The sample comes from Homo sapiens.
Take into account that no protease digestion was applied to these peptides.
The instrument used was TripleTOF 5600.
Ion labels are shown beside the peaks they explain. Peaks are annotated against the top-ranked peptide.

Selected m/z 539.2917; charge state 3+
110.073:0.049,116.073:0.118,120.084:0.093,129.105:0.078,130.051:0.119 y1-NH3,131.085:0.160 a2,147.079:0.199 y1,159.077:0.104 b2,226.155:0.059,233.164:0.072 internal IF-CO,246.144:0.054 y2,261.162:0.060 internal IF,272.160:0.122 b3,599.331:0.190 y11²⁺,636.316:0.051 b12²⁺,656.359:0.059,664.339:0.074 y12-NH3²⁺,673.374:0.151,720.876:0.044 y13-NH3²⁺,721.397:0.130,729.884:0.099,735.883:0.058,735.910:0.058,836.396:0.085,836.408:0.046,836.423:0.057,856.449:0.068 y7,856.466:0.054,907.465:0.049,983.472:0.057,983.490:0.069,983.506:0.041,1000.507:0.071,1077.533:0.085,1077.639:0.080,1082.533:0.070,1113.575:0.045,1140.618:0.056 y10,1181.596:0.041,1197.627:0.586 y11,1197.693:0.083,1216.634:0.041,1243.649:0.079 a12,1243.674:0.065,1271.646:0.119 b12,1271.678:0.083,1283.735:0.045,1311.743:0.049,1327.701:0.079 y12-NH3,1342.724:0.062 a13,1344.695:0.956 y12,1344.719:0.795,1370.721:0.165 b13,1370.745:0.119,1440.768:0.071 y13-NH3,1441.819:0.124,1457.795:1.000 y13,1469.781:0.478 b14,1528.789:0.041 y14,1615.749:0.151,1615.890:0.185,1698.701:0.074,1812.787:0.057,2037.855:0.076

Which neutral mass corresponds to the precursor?
In daltons, 1614.853, from (m/z − 1.00728) × 3.

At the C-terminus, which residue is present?
Q = glutamine.

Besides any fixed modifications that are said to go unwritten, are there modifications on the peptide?
None.

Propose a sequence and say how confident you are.
SAIFGGARPREEVVQ, confident